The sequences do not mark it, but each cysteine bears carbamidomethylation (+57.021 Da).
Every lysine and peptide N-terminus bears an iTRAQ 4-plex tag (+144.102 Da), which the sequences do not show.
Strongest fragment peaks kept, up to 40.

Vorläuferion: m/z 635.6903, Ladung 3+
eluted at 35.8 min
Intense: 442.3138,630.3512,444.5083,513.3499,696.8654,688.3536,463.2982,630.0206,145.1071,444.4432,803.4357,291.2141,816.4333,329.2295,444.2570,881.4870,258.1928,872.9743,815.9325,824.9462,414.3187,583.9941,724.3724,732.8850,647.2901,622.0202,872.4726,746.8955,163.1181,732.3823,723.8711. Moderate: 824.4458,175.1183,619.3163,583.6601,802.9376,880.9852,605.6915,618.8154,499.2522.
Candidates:
1. LALAPAARPPRPGACSR - probable, 90%
Mods: only the fixed ones
Chemical formula: C79[13C]3H141N28[15N]O21S
Calculated mass: 1904.0649 Da
Precursor error: -8.3 ppm
Matched intensity: 57%
Cleavages seen: 7 of 16
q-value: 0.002
Source protein: Cytoplasmic tRNA 2-thiolation protein 1 (CTU1, Q7Z7A3)
Species: Homo sapiens
Precursor neutral mass: 1904.049 Da
Peaks accounted for: y1 at 175.1183, y6 at 647.2901, y9(2+) at 499.2522, y13(2+) at 696.8654, y14(2+) at 732.3823, y16(2+) at 824.4458, b1 at 258.1928, b2 at 329.2295, b3 at 442.3138, b4 at 513.3499, y13-NH3(2+) at 688.3536, y14-NH3(2+) at 723.8711, y16-NH3(2+) at 815.9325, a3 at 414.3187, prec-NH3(3+) at 630.0206, cleaved tag at 145.1071, prec-NH3(3+) isotope at 630.3512, y14-NH3(2+) isotope at 724.3724, y14(2+) isotope at 732.8850, y16-NH3(2+) isotope at 816.4333, y16(2+) isotope at 824.9462

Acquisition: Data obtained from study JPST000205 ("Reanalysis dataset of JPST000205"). Sample origin: Homo sapiens. The sample: strain: HCT116; material: cells; health: colorectal cancer; itraq mix: metastatic clone (116, 117) vs non-metastatic parent clone (114, 115). Proteolysis: trypsin. Spectra were acquired on LTQ Orbitrap Velos.